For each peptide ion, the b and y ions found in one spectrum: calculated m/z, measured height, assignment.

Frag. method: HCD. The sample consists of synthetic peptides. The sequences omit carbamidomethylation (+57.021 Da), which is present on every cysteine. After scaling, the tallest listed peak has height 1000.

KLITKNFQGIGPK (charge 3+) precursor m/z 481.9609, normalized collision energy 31
147.1128 = 298 y1;
242.1863 = 106 b2;
244.1656 = 192 y2;
301.1870 = 404 y3;
355.2704 = 106 b3;
373.7134 = 43 y7(2+);
414.2711 = 64 y4;
423.2658 = 43 b7(2+);
456.3181 = 64 b4;
471.2926 = 553 y5;
494.7823 = 383 y9(2+);
515.8058 = 21 b9(2+);
545.3062 = 702 y10(2+);
584.4130 = 85 b5;
599.3511 = 255 y6;
600.8586 = 43 b11(2+);
601.8482 = 894 y11(2+);
649.3850 = 64 b12(2+);
658.3903 = 1000 y12(2+);
746.4196 = 362 y7;
860.4625 = 447 y8;
988.5574 = 128 y9;
1089.6051 = 128 y10

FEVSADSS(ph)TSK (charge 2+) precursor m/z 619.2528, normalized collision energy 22
147.1128 = 40 y1;
277.1183 = 1000 b2;
376.1867 = 270 b3;
463.2187 = 60 b4;
481.1973 = 120 y9(2+);
502.1909 = 30 y4;
534.2559 = 40 b5;
545.7186 = 20 y10(2+);
589.2229 = 30 y5;
649.2828 = 20 b6;
704.2498 = 120 y6;
775.2869 = 200 y7;
862.3190 = 720 y8;
961.3874 = 860 y9;
1090.4299 = 50 y10

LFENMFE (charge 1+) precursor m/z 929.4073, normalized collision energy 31
148.0604 = 30 y1;
261.1598 = 1000 b2;
295.1288 = 660 y2;
390.2024 = 400 b3;
426.1693 = 100 y3;
504.2453 = 450 b4;
540.2123 = 40 y4;
635.2858 = 510 b5;
782.3542 = 60 b6

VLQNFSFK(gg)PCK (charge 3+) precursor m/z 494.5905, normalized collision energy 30
147.1128 = 90 y1;
202.6017 = 10 y3(2+);
213.1598 = 140 b2;
307.1435 = 120 y2;
323.6707 = 30 y4(2+);
341.2183 = 40 b3;
397.2049 = 40 y5(2+);
404.1962 = 1000 y3;
440.7209 = 30 y6(2+);
455.2613 = 40 b4;
514.2551 = 40 y7(2+);
571.2766 = 20 y8(2+);
602.3297 = 40 b5;
635.3058 = 50 y9(2+);
646.3341 = 260 y4;
691.8479 = 60 y10(2+);
793.4025 = 180 y5;
880.4346 = 250 y6;
1027.5029 = 130 y7;
1141.5459 = 120 y8

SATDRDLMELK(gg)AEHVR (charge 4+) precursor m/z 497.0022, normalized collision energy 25
159.0764 = 100 b2;
175.1190 = 20 y1;
274.1874 = 10 y2;
380.1852 = 10 b7(2+);
409.5485 = 40 y9(3+);
411.2463 = 20 y3;
427.2356 = 50 y6(2+);
447.2432 = 10 y10(3+);
483.7776 = 110 y7(2+);
537.6192 = 20 y12(3+);
540.2889 = 80 y4;
548.2989 = 130 y8(2+);
575.9615 = 70 y13(3+);
609.6441 = 1000 y14(3+);
611.3260 = 70 y5;
613.8192 = 230 y9(2+);
633.3231 = 160 y15(3+);
646.2791 = 30 b6;
759.3632 = 70 b7;
853.4639 = 20 y6;
890.4036 = 20 b8

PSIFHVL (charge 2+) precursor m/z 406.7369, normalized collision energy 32
132.1019 = 380 y1;
185.0921 = 700 b2;
291.6554 = 960 b5(2+);
298.1761 = 780 b3;
368.2292 = 900 y3;
445.2445 = 570 b4;
515.2977 = 350 y4;
582.3035 = 1000 b5;
715.4138 = 610 y6

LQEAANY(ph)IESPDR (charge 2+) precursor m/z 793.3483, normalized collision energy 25
175.1190 = 110 y1;
242.1499 = 1000 b2;
371.1925 = 450 b3;
387.1987 = 400 y3;
442.2296 = 220 b4;
474.2307 = 530 y4;
513.2667 = 120 b5;
537.2186 = 50 y8(2+);
572.7372 = 60 y9(2+);
603.2733 = 270 y5;
672.7770 = 200 y11(2+);
716.3574 = 400 y6;
736.8063 = 160 y12(2+);
870.3394 = 110 b7;
959.3870 = 370 y7;
983.4234 = 40 b8;
1073.4299 = 780 y8;
1112.4659 = 150 b9;
1144.4670 = 1000 y9;
1215.5042 = 870 y10;
1344.5468 = 710 y11

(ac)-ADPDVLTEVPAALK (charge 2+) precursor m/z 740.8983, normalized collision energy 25
147.1128 = 60 y1;
229.0819 = 40 b2;
260.1969 = 100 y2;
326.1347 = 30 b3;
331.2340 = 40 y3;
402.2711 = 20 y4;
441.1616 = 570 b4;
499.3239 = 620 y5;
540.2300 = 750 b5;
598.3923 = 300 y6;
626.8610 = 930 y12(2+);
653.3141 = 240 b6;
684.3745 = 110 y13(2+);
727.4349 = 320 y7;
754.3618 = 80 b7;
828.4825 = 950 y8;
883.4044 = 20 b8;
941.5666 = 1000 y9;
982.4728 = 40 b9;
1040.6350 = 100 y10;
1155.6620 = 60 y11;
1252.7147 = 40 y12

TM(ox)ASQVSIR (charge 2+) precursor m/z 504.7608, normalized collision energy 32
175.1190 = 90 y1;
249.0903 = 270 b2;
288.2030 = 20 y2;
320.1275 = 70 b3;
375.2350 = 140 y3;
407.1595 = 10 b4;
454.2369 = 30 y8(2+);
474.3035 = 120 y4;
602.3621 = 130 y5;
689.3940 = 380 y6;
760.4312 = 1000 y7;
907.4666 = 20 y8